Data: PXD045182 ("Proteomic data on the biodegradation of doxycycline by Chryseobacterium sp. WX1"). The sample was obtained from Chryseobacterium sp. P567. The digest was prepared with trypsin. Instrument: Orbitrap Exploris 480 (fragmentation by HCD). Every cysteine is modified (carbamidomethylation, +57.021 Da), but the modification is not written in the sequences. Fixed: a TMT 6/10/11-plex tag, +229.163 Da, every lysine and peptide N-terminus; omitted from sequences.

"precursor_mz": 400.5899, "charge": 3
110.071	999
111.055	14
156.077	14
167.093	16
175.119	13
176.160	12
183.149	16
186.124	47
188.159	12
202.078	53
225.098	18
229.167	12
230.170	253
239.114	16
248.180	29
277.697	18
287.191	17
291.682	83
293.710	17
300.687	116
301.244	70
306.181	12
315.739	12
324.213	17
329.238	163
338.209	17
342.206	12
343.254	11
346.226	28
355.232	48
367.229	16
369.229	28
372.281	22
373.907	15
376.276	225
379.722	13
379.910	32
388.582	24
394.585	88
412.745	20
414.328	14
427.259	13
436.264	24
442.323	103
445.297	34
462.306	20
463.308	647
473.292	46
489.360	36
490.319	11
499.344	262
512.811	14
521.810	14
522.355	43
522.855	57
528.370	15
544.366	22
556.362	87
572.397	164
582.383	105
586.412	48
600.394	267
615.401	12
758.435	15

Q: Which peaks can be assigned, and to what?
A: 110.071 [Imm-H] | 463.308 [y2] | 600.394 [b4] | 499.344 [b3] | 230.170 [intact tag] | 376.276 [y1] | 572.397 [a4] | 329.238 [b1] | 300.687 [y3++] | 582.383 [b4-H2O] | 442.323 [b2] | 394.585 [parent-H2O+++] | 291.682 [y3-H2O++] | 301.244 [a1] | 445.297 [y2-H2O] | 369.229 [b5++] | 436.264 [y6++] | 412.745 [b6++] | 225.098 [internal-HS] | 239.114 [internal-TH] | 758.435 [y5] | 414.328 [a2] | 427.259 [y6-H2O++] | 379.722 [y5++] | 342.206 [y4-H2O++]

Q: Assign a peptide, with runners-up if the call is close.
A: VLGTHSK
Estimated probability: 0.95

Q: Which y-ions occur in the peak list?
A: y1, y2, y3, y5 and y6.

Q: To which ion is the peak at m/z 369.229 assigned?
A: The m/z 369.229 peak is b5++, meaning the first 5 residues (VLGTH), charge 2+.

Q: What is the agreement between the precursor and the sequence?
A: Error in ppm: +3.3 (calculated m/z 400.5886).